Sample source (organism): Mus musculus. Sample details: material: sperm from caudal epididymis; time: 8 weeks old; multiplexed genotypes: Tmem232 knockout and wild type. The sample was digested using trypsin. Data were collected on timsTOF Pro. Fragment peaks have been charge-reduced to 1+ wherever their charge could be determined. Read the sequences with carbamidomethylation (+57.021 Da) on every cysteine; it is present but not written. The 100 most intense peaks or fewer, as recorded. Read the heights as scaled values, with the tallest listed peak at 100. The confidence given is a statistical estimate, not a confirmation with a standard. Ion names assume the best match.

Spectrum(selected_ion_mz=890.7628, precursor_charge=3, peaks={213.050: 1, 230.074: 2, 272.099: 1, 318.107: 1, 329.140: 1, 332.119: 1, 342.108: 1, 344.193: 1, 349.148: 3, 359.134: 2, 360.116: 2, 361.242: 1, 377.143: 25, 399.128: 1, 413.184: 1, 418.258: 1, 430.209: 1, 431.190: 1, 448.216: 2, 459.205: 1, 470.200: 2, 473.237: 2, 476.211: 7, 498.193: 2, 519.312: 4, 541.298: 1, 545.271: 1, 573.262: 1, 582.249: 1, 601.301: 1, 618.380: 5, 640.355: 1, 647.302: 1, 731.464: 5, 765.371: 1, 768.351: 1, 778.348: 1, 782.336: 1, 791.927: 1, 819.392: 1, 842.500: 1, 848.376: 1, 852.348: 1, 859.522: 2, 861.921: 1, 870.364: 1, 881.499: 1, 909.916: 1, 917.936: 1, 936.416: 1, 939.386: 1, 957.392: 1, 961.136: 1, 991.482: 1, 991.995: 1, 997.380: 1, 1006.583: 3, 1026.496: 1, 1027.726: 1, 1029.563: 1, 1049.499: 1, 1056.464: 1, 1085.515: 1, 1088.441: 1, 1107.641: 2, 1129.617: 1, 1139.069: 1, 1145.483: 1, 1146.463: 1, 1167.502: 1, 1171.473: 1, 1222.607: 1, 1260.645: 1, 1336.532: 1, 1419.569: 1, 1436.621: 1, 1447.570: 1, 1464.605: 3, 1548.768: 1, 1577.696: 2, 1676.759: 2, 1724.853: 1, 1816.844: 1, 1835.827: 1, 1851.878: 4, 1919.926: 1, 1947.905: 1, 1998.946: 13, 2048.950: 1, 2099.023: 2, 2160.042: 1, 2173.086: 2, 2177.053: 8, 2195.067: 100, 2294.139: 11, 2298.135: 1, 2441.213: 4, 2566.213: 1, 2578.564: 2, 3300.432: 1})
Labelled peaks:
213.050 → b(2)-NH3+
230.074 → b(2)+
344.193 → internal-FVP
349.148 → a(3)+
359.134 → b(3)-H2O+
360.116 → b(3)-NH3+
361.242 → y(3)+
377.143 → b(3)+
418.258 → y(4)+
448.216 → a(4)+
476.211 → b(4)+
519.312 → y(5)+
545.271 → a(5)+
573.262 → b(5)+
582.249 → internal-PVFE[Cation:Na]S
618.380 → y(6)+
731.464 → y(7)+
819.392 → b(7)+
842.500 → y(8)-NH3+
859.522 → y(8)+
917.936 → y(17)-NH3++
1006.583 → y(9)+
1049.499 → y(19)++
1107.641 → y(10)+
1139.069 → y(21)-NH3++
1851.878 → y(17)+
1998.946 → y(18)+
2177.053 → y(20)-H2O+
2195.067 → y(20)+
2294.139 → y(21)+
2441.213 → y(22)+
Assignment: NDFVPVFESSSNSMTFQIVTGLTK, carrying a sodium ion in place of a proton (+21.982 Da) at an undetermined site
Reliability: probable, 90%
Source protein: CUB and zona pellucida-like domain-containing protein 1 (Cuzd1, P70412); Protein positions: 110-133; Protein's organism: Mus musculus; Measured neutral mass: 2669.267 Da